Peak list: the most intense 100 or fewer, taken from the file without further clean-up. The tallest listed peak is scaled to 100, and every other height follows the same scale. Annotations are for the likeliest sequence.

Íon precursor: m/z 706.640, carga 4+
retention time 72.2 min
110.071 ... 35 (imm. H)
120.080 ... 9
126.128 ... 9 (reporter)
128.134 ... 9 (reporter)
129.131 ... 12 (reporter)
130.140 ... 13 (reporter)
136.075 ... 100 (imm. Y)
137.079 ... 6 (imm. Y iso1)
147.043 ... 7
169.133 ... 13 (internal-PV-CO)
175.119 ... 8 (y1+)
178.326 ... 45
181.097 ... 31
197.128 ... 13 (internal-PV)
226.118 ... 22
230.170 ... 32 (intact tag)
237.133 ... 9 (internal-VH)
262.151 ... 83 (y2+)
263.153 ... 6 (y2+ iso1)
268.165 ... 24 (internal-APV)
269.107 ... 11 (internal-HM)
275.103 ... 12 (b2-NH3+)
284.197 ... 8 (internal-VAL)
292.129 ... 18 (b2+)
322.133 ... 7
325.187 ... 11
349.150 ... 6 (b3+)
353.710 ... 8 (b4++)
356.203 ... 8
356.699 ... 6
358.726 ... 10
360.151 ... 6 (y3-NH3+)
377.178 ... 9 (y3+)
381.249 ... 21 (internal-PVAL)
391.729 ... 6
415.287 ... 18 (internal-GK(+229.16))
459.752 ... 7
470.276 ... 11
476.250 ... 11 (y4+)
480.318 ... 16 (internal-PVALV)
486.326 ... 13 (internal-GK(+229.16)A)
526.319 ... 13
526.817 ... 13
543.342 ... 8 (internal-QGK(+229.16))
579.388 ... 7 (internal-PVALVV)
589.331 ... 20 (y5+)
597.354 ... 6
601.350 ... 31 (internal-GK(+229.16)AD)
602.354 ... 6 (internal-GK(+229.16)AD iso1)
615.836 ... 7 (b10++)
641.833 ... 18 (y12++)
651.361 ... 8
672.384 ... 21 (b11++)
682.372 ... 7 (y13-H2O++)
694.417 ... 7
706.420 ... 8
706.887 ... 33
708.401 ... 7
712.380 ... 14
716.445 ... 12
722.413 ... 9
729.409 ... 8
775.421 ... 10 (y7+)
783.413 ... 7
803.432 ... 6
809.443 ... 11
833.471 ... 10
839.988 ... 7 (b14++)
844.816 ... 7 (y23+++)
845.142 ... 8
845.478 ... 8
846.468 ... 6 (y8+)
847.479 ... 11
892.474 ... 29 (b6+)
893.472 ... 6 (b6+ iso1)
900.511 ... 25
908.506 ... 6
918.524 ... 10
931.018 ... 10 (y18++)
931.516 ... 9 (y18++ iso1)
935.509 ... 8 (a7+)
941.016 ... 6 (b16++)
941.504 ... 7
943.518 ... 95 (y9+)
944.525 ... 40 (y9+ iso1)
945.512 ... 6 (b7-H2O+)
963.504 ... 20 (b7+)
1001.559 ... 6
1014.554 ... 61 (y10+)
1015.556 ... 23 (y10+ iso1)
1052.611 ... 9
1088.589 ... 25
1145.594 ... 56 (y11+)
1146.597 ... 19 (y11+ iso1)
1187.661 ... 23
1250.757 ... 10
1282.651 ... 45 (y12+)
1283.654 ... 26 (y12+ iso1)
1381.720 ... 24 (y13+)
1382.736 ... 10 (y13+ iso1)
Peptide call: YQGK(+229.16)ADAPVALVVHMAPASVLVDSR
Reliability: 99%
Modifications: a TMT 6/10/11-plex tag on K4
Molecular formula: C123[13C]4H208N33[15N]O36S
Share of listed intensity explained: 70%
Cleavages seen: 19 of 24
Order taken from the database: Y1-Q2, A5-D6, P8-A10, S19-V20

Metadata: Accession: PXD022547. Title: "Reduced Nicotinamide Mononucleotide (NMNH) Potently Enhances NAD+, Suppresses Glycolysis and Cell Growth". The sample analysed here came from Homo sapiens. Sample details: material: cultured cells. Digestion of the proteins employed trypsin. MS2 spectra: HCD, acquired on Orbitrap Fusion Lumos.